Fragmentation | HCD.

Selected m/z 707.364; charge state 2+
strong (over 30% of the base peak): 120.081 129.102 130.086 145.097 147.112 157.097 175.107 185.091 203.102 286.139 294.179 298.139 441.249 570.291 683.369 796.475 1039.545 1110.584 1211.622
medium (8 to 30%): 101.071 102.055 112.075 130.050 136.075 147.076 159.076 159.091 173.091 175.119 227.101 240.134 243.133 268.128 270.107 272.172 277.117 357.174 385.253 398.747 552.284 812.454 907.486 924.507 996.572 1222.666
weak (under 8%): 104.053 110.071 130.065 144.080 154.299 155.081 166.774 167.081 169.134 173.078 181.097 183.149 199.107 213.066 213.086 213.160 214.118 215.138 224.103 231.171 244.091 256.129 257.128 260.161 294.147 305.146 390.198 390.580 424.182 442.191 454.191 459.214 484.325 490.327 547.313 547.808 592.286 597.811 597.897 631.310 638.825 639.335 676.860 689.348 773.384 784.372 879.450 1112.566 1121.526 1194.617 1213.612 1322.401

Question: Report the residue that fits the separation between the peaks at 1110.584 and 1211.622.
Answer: The spacing of 101.038 matches threonine (T), whose residue mass is 101.048.

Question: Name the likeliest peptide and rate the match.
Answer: TTTADQLLEFFK (99%)

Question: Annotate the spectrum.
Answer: 101.071 -> imm. Q | 102.055 -> imm. E | 120.081 -> imm. F | 129.102 -> y1-H2O | 130.086 -> y1-NH3 | 145.097 -> int(TA-CO) | 147.112 -> y1 | 155.081 -> int(TA-H2O) | 173.091 -> int(TA) | 175.107 -> a2 | 185.091 -> b2-H2O | 203.102 -> b2 | 215.138 -> int(LE-CO) | 243.133 -> int(LE) | 244.091 -> int(DQ) | 277.117 -> int(EF) | 286.139 -> b3-H2O | 294.179 -> y2 | 357.174 -> b4-H2O | 390.198 -> int(LEF) | 424.182 -> int(EFF) | 441.249 -> y3 | 552.284 -> y4-H2O | 570.291 -> y4 | 597.811 -> y10-NH3++ | 683.369 -> y5 | 907.486 -> y7-NH3 | 924.507 -> y7 | 1039.545 -> y8 | 1110.584 -> y9 | 1194.617 -> y10-NH3 | 1211.622 -> y10
Apparently also in the isolation window: QTQTPDLLPEALEAQVLPR (3+), giving 175.119 -> y1 | 272.172 -> y2 | 385.253 -> y3 | 484.325 -> y4 | 812.454 -> y7 | 1222.666 -> y11